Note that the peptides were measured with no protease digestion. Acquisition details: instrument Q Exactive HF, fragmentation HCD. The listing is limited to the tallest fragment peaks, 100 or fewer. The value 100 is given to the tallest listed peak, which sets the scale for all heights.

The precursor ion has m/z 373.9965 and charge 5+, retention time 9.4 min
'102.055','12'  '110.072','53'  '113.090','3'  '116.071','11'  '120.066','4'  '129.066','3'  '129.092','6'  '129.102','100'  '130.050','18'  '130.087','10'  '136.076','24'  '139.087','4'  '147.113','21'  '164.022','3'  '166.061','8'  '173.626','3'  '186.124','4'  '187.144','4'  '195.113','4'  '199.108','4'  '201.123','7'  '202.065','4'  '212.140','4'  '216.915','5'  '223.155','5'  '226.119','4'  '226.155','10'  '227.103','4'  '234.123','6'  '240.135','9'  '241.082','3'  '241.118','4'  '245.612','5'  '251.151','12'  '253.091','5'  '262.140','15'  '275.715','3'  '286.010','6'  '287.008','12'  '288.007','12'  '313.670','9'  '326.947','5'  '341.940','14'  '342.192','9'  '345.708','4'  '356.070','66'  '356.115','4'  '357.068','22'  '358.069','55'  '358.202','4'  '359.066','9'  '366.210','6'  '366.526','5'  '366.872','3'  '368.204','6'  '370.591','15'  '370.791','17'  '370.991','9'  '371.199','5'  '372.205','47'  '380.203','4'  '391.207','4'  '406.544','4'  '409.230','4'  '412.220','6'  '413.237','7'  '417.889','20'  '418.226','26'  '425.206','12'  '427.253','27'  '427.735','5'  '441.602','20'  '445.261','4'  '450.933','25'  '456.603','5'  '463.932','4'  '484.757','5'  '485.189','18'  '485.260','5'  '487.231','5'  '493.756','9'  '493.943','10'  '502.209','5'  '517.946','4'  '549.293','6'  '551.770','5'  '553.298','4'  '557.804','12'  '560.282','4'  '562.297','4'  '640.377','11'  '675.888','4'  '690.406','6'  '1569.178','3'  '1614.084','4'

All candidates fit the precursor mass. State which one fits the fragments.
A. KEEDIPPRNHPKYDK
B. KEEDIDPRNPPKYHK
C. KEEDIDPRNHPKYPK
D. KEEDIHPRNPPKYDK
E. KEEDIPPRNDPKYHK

D. Series b and y, matched ions: 6 for A, 3 for B, 3 for C, 9 for D and 3 for E.

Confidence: 99%
Ion assignments: 147.11: y1, 262.14: y2, 425.21: y3, 553.30: y4, 557.80: y9^2+, 372.21: y9^3+, 417.89: y10^3+, 502.21: b4, 560.28: b9^2+, 129.10: y1-18, 130.09: y1-17, 549.29: y9-17^2+, 240.14: b2-18, 241.12: b2-17, 485.19: b4-17, 551.77: b9-17^2+, 370.59: precursor-17^5+, 368.20: internal PRN, 690.41: internal PRNPPK, 102.06: immonium E, 110.07: immonium H, 136.08: immonium Y, 370.79: precursor-17^5+ iso1, 370.99: precursor-17^5+ iso2, 418.23: y10^3+ iso1